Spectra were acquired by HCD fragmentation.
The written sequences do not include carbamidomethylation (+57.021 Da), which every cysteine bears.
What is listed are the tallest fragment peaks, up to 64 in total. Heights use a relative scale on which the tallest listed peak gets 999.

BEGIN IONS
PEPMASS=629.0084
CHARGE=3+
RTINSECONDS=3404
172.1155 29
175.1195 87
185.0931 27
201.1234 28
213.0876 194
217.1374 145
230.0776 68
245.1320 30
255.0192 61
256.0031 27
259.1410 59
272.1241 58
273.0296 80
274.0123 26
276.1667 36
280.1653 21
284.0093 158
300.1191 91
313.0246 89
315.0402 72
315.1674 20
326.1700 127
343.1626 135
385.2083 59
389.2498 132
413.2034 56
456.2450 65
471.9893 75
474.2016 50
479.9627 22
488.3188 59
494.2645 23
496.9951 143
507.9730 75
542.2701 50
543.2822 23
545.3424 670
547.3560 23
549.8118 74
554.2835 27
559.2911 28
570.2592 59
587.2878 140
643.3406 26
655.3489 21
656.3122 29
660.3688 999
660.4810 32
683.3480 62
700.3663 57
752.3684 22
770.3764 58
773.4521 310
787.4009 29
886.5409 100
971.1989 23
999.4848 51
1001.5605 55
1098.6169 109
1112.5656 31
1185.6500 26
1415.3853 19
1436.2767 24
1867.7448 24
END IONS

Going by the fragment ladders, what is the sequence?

For precursor m/z 629.0084 and charge 3+: neutral mass 1884.003 Da.

The y-ion series, read from the C-terminus, with a start of 19.018 (water plus a proton):
y1 175.1195: +156.1017 = R
y2 276.1667: +101.0472 = T
y3 389.2498: +113.0831 = L/I
y4 488.3188: +99.0690 = V
y5 545.3424: +57.0236 = G
y6 660.3688: +115.0264 = D
y7 773.4521: +113.0833 = L/I
y8 886.5409: +113.0888 = L/I
y9 1001.5605: +115.0196 = D
y10 1098.6169: +97.0564 = P
y11 1185.6500: +87.0331 = S
Beyond the last y ion, up to the whole peptide (MH+): 699.36 = a gap of unknown composition

b series, N-terminal end first, starting from the mass of a proton (1.007):
b2 245.1320: +244.1247 = possibly F + P, or L/I + M
b4 474.2016: +229.0696 = possibly D + N
b5 587.2878: +113.0862 = L/I
b6 700.3663: +113.0785 = L/I
b7 787.4009: +87.0346 = S
b9 999.4848: +212.0839 = possibly D + P
b10 1112.5656: +113.0808 = L/I

These singly charged ions give only part of the sequence: {244.1247}{229.0696}LLSPDLLDGVLTR. L stands for leucine or isoleucine, which have the same mass.

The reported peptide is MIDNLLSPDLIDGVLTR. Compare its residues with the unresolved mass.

The gap of 244.1247 is MI, calculated 244.125.
The gap of 229.0696 is DN, calculated 229.070.
Calculated mass 1884.003 Da; observed 1884.003 Da.

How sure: secure
Peak assignments: 175.1195 y(1), 276.1667 y(2), 389.2498 y(3), 488.3188 y(4), 545.3424 y(5), 660.3688 y(6), 773.4521 y(7), 886.5409 y(8), 1001.5605 y(9), 1098.6169 y(10), 549.8118 y(10) 2+, 1185.6500 y(11), 245.1320 b(2), 474.2016 b(4), 587.2878 b(5), 700.3663 b(6), 787.4009 b(7), 999.4848 b(9), 1112.5656 b(10), 259.1410 y(2)-NH3, 643.3406 y(6)-NH3, 570.2592 b(5)-NH3, 683.3480 b(6)-NH3, 770.3764 b(7)-NH3, 217.1374 a(2), 559.2911 a(5), 185.0931 internal-SP, 201.1234 internal-LS, 213.0876 internal-PD, 230.0776 internal-DN, 272.1241 internal-DGV, 300.1191 internal-SPD, 326.1700 internal-PDL, 343.1626 internal-IDN, 385.2083 internal-IDGV, 413.2034 internal-LSPD, 456.2450 internal-IDNL, 554.2835 internal-PDLID